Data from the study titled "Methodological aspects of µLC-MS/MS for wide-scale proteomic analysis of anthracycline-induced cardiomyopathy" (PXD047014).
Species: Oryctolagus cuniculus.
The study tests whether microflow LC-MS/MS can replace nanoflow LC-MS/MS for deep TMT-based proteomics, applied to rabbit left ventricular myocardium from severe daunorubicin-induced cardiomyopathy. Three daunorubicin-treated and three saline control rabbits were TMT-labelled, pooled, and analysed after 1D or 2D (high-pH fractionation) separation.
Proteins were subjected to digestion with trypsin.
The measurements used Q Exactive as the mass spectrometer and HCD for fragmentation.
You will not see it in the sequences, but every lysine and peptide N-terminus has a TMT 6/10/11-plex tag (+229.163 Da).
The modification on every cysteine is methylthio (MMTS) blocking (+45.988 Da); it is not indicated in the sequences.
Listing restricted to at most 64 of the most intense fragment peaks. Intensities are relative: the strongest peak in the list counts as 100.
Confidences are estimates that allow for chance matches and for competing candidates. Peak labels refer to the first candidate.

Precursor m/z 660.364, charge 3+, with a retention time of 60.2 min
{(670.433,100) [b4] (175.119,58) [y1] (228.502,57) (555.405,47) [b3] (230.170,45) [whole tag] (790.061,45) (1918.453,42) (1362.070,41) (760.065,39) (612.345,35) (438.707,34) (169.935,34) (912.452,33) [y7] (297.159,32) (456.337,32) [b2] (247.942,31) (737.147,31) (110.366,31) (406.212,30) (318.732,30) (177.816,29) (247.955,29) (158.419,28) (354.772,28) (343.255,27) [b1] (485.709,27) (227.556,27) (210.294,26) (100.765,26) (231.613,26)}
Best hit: ILVDVSNPTEQEHLR, probability 0.99
Modifications: only the fixed ones | Explained intensity: 31% | Backbone bonds with an ion: 6 of 14 | Measured neutral mass: 1978.070 Da | Stretches of unproven order: V5-P8, T9-L14